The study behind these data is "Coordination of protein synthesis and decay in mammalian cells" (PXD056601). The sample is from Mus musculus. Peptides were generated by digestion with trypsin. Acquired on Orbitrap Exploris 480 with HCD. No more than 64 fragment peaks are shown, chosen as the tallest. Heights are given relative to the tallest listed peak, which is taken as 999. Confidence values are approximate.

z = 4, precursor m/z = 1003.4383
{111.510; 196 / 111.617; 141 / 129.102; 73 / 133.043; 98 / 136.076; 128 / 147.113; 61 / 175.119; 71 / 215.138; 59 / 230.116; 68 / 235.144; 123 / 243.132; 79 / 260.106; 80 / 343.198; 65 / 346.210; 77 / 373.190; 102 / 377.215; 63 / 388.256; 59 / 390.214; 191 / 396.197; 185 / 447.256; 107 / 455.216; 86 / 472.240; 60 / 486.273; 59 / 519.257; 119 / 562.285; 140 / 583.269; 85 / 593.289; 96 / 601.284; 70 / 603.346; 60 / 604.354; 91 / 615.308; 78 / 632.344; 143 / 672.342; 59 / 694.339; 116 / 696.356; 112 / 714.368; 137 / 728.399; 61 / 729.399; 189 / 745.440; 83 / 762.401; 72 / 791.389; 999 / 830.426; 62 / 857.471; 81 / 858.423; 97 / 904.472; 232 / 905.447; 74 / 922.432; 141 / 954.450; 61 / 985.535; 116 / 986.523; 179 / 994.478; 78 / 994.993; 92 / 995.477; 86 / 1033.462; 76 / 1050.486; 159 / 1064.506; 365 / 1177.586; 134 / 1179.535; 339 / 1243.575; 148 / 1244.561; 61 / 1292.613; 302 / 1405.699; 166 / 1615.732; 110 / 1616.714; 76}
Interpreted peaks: y1 +R (175.119) | y3 +TT (377.215) | y5 +SE (593.289) | y6 +T (694.339) | y7 +P (791.389) | y7²⁺ (396.197) | y8 +L (904.472) | y9 +C(+57.02) (1064.506) | y10 +L (1177.586) | b14 (1615.732) | a2 (235.144) | immonium C(cam) (133.043) | immonium Y (136.076)
Candidates:
#1 VYDESIQLEHEGTNPC(+57.02)SVNNGDC(+57.02)SQLC(+57.02)LPTSETTR	90%
Modifications: carbamidomethylation on C16, carbamidomethylation on C23 and carbamidomethylation on C27
Calculated mass: 4009.7364 Da
Error: -3.1 ppm
Explained intensity: 33%
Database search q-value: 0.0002
Residues whose order the peaks leave open: V1-N14, P15-Q25, S31-E32